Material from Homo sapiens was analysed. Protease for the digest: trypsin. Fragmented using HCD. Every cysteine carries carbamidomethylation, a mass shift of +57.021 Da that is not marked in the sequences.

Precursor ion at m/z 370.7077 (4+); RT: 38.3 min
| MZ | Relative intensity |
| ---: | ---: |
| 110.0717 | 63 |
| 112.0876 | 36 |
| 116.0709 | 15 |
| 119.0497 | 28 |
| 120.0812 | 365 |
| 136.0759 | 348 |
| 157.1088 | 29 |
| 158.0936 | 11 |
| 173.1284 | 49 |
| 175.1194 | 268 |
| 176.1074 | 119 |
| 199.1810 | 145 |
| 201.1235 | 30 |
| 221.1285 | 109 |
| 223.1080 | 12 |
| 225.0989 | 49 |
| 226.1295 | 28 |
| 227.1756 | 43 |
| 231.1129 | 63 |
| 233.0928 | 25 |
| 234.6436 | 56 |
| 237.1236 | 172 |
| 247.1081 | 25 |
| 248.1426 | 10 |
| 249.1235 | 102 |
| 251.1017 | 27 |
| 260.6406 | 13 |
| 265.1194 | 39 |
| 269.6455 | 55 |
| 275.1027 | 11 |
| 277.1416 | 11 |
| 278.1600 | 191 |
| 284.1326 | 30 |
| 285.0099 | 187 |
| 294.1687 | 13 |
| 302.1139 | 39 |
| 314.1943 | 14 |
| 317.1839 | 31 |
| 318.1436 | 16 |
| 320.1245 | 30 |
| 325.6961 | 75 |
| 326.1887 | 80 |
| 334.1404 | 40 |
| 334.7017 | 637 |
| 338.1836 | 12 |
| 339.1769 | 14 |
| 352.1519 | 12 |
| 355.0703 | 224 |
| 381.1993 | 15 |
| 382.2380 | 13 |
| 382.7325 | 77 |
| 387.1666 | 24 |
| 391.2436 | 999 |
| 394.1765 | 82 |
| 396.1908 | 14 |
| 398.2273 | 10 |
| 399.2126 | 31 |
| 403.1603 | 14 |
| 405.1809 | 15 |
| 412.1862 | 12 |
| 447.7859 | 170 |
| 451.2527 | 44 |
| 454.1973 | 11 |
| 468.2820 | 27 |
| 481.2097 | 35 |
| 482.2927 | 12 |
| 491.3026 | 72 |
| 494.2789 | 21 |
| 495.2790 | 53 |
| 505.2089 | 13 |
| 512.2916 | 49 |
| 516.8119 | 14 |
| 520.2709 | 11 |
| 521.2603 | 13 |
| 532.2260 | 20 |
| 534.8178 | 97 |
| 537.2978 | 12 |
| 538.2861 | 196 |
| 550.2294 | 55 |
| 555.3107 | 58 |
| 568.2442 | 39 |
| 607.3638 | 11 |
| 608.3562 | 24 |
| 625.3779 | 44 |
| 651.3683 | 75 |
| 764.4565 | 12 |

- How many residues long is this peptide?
  Its length is 12 residues.

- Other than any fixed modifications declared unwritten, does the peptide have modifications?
  Negative.

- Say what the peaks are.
  175.1194 [y1 +R]; 468.2820 [y3 +HR]; 234.6436 [y3++]; 555.3107 [y4 +S]; 278.1600 [y4++]; 334.7017 [y5++ +L]; 391.2436 [y6++ +L]; 447.7859 [y7++ +L]; 491.3026 [y8++ +S]; 534.8178 [y9++ +S]; 249.1235 [b2 +FT]; 412.1862 [b3 +Y]; 157.1088 [y1-H2O]; 158.0936 [y1-NH3]; 314.1943 [y2-NH3]; 451.2527 [y3-NH3]; 226.1295 [y3-NH3++]; 537.2978 [y4-H2O]; 538.2861 [y4-NH3]; 269.6455 [y4-NH3++]; 651.3683 [y5-NH3]; 325.6961 [y5-H2O++]; 326.1887 [y5-NH3++]; 764.4565 [y6-NH3]; 382.2380 [y6-H2O++]; 382.7325 [y6-NH3++]; 482.2927 [y8-H2O++]; 231.1129 [b2-H2O]; 394.1765 [b3-H2O]; 481.2097 [b4-H2O]; 568.2442 [b5-H2O]; 221.1285 [a2]; 173.1284 [SL-CO internal]; 199.1810 [LL-CO internal]; 201.1235 [SL internal]; 223.1080 [YS-CO internal]; 225.0989 [SH internal]; 227.1756 [LL internal]; 233.0928 [YS-H2O internal]; 237.1236 [TY-CO internal]; 247.1081 [TY-H2O internal]; 251.1017 [YS internal]; 265.1194 [TY internal]; 294.1687 [HR internal]; 334.1404 [TYS-H2O internal]; 338.1836 [LSH internal]; 352.1519 [TYS internal]; 381.1993 [SHR internal]; 110.0717 [Imm-H]; 112.0876 [Imm-R-NH3]; 120.0812 [Imm-F]; 136.0759 [Imm-Y]

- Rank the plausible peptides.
  FTYSSLLLSHRR [99%]